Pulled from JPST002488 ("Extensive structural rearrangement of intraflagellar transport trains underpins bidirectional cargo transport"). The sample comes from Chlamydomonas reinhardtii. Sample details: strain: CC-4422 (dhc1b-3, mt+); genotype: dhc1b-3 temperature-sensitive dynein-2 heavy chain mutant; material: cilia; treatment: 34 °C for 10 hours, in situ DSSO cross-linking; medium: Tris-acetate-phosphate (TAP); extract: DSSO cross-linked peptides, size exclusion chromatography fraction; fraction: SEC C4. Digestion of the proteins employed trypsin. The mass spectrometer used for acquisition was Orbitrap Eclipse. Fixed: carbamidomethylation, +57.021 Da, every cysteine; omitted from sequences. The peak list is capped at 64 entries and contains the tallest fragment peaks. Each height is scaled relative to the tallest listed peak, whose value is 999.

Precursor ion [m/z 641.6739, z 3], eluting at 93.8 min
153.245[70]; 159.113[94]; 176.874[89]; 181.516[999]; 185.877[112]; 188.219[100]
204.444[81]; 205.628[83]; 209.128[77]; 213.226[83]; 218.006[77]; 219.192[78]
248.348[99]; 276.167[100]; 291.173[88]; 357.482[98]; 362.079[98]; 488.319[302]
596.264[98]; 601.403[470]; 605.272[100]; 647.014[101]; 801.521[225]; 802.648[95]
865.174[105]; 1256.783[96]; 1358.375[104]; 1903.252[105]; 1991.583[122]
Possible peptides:
  SVNFHDFFQSLLVLTR (highly likely, 90%)
Chemical formula: C90H135N23O24 | Theoretical neutral mass: 1922.0050 Da | Precursor mass error: -2.7 ppm | Explained intensity: 32% | Backbone bonds with an ion: 5 of 15 | Protein match: Ion transport domain-containing protein (CHLRE_10g444850v5, A0A2K3DAR0) | Species: Chlamydomonas reinhardtii | Neutral mass: 1922.000 Da | Residues whose order the peaks leave open: S1-Q9, V13-L14, T15-R16
Marked peaks:
159.113  a2
276.167  y2
488.319  y4
596.264  b10-H2O++
601.403  y5
605.272  b10++
801.521  y7